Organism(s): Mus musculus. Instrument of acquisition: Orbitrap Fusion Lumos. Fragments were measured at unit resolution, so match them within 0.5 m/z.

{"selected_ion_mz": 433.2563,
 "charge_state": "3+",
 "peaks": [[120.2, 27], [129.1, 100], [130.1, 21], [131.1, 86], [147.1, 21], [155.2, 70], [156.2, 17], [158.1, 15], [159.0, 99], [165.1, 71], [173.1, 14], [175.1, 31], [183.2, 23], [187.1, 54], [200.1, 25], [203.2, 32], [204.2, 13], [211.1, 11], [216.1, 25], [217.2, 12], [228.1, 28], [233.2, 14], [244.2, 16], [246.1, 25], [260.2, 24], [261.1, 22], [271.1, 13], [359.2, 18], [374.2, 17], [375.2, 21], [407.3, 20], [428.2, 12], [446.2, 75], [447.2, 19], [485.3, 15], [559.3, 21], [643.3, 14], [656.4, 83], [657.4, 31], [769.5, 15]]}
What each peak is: 175.1 = y1, 228.1 = b2, 375.2 = b3, 446.2 = b4, 559.3 = b5, 158.1 = y1-NH3, 211.1 = b2-NH3, 428.2 = b4-H2O, 271.1 = b5-H2O++, 200.1 = a2, 447.2 = b4 isotope
Assignment: KVM[Oxidation]ALLSARHR - 98%
Elemental formula: C55H100N20O14S | Monoisotopic mass: 1296.7449 Da | Error: +1.7 ppm | Intensity explained: 21% | Cleavages seen: 5 of 10 | Measured neutral mass: 1296.747 Da